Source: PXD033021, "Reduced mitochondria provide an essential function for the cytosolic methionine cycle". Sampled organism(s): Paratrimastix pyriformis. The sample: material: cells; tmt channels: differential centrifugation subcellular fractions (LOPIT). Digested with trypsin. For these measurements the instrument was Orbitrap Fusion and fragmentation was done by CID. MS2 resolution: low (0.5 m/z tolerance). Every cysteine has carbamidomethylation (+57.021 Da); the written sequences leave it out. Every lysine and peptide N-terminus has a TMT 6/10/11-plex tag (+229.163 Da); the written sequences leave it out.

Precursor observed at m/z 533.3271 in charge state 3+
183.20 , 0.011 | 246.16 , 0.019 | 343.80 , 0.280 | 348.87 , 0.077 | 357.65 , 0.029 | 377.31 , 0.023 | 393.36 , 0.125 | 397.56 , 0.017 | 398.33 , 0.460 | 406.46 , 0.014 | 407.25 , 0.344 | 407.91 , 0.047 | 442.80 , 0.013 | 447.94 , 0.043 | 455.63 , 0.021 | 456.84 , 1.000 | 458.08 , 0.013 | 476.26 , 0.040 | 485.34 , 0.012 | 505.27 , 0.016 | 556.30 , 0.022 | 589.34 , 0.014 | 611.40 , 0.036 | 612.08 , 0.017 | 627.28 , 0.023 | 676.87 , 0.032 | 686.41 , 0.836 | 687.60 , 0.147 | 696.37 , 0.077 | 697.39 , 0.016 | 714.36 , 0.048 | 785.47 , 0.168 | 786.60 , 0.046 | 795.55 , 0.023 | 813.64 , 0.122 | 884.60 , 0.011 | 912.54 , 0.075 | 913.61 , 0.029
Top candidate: ALAAASVVPLVMAR, 99%
Mods: only the fixed ones
Chemical formula: C69[13C]4H129N18[15N]O18S
Monoisotopic mass: 1596.9588 Da
Precursor mass error: +0.4 ppm
Explained intensity: 93%
Protein match: 60S ribosomal protein L4-B (PAPYR_3199, A0ABQ8UQ40)
Protein positions: 713-726
Cleavage: one end was not made by the enzyme
Peak assignments: y6^2 (343.80), y3 (377.31), y7^2 (393.36), b7-18^2 (398.33), b7^2 (407.25), b8-18^2 (447.94), b8^2 (456.84), y4 (476.26), b4 (556.30), b11^2 (611.40), b5 (627.28), b12^2 (676.87), y6 (686.41), y6 13C (687.60), b6-18 (696.37), b6-18 13C (697.39), b6 (714.36), y7 (785.47), y7 13C (786.60), b7-18 (795.55), b7 (813.64), y8 (884.60), b8 (912.54), b8 13C (913.61)